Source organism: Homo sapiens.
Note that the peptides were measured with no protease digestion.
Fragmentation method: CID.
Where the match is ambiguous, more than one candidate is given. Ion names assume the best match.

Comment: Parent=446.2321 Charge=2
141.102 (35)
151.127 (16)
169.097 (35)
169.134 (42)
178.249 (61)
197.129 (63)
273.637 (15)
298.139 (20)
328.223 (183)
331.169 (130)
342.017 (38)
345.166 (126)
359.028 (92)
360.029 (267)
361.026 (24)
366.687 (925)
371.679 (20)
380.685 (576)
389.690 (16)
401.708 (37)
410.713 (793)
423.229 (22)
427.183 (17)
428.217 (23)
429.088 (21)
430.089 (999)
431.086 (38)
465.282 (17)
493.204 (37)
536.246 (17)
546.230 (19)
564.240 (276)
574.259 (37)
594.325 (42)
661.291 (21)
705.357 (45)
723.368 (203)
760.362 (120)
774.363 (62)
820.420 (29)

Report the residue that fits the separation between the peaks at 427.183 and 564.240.
The gap amounts to 137.057; the matching residue is histidine (H) at residue mass 137.059.

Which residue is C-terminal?
Leucine or isoleucine [L/I].

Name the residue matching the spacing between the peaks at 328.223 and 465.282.
The gap amounts to 137.059; the matching residue is histidine (H) at residue mass 137.059.

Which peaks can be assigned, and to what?
410.713 -> y7(2+) | 380.685 -> b7(2+) | 564.240 -> b5 | 723.368 -> y6 | 328.223 -> y3 | 760.362 -> b7 | 197.129 -> internal-PV | 705.357 -> y6-H2O | 594.325 -> y5 | 169.134 -> internal-PV-CO | 493.204 -> internal-PEEH | 401.708 -> y7-H2O(2+) | 169.097 -> b2 | 141.102 -> a2 | 820.420 -> y7 | 661.291 -> b6 | 371.679 -> b7-H2O(2+) | 298.139 -> b3 | 546.230 -> b5-H2O | 536.246 -> a5 | 427.183 -> b4 | 465.282 -> y4

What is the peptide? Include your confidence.
APEEHPVL
Confidence in the match: 99%
Other candidates: none close

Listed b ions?
b2, b3, b4, b5, b6 and b7.

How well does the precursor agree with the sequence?
By calculation the m/z is 446.2322, which means an error of -0.2 ppm.